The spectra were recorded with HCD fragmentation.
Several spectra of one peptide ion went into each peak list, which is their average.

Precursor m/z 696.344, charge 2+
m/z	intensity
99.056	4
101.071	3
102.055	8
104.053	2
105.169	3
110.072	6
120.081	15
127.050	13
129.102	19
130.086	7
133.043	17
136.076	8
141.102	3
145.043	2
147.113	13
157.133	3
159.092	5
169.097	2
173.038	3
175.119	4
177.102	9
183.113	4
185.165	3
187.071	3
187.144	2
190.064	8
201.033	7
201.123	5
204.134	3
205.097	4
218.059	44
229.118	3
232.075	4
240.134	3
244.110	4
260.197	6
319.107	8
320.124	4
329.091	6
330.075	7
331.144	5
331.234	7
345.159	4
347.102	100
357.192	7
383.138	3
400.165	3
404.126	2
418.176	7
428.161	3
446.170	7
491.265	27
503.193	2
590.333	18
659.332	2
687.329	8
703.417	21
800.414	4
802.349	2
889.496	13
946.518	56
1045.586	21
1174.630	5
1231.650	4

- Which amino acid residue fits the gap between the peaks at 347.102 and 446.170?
  The interval measures 99.068 and matches valine (V), residue mass 99.068.

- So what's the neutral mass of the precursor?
  1390.673 Da; that is (m/z − 1.00728) times 2.

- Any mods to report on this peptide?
  Yes. To report: carbamidomethylation on C1 and carbamidomethylation on C9.

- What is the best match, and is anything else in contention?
  C(cam)GEVGWLVC(cam)AIK [very high, 99%]

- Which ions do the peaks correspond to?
  347.102	b3
946.518	y8
218.059	b2
491.265	y4
703.417	y6
1045.586	y9
129.102	y1-H2O
590.333	y5
133.043	a1
889.496	y7
147.113	y1
190.064	a2
102.055	imm(E)
319.107	a3
130.086	y1-NH3
357.192	internal-GWL
331.234	y3
418.176	a4
446.170	b4
329.091	b3-H2O
260.197	y2
159.092	imm(W)
1174.630	y10
331.144	internal-VC(cam)A
201.123	internal-EV-CO
244.110	internal-GW
345.159	internal-C(cam)AI
1231.650	y11
232.075	internal-C(cam)A
187.071	internal-GE
428.161	b4-H2O
229.118	internal-EV
503.193	b5
802.349	b7

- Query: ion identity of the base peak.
  The identity of the m/z 347.102 peak is b3: the first 3 residues (CGE), charge 1+.